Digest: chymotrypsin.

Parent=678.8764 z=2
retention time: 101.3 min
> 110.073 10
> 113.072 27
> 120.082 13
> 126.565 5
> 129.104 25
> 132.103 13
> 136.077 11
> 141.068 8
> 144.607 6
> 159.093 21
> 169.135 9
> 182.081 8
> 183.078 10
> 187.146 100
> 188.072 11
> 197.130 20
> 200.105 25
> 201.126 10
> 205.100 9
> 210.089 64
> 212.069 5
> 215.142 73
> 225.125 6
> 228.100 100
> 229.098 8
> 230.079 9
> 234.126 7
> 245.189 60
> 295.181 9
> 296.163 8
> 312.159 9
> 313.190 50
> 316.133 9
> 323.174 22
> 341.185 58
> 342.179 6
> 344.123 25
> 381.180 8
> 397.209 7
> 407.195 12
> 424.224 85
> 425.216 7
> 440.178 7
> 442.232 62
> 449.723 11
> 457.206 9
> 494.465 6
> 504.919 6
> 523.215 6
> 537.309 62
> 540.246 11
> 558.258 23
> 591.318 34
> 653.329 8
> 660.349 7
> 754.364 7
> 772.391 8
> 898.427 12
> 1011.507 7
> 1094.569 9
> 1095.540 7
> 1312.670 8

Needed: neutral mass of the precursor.
Taking the proton mass 1.00728 off the m/z and then multiplying by 2 gives 1355.738 Da.

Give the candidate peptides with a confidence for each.
[Delta:H(2)C(2)]-NSLTINNDITLL 0.90

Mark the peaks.
228.100 is b_2 | 187.146 is internal-LT-CO | 424.224 is b_4-H2O | 215.142 is internal-LT | 210.089 is b_2-H2O | 442.232 is b_4 | 537.309 is b_5-H2O | 245.189 is y_2 | 341.185 is b_3 | 313.190 is a_3 | 113.072 is a_1 | 344.123 is internal-NND | 200.105 is a_2 | 323.174 is b_3-H2O | 197.130 is internal-LT-H2O | 132.103 is y_1 | 898.427 is b_8 | 201.126 is internal-SL | 457.206 is internal-INND | 1094.569 is b_10-H2O | 230.079 is internal-ND | 141.068 is b_1 | 1011.507 is b_9 | 1095.540 is b_10-NH3 | 342.179 is internal-INN

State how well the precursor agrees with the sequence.
Calculated m/z 678.8721 implies an error of +6.3 ppm.

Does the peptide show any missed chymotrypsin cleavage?
2 in total, after L3 and L11.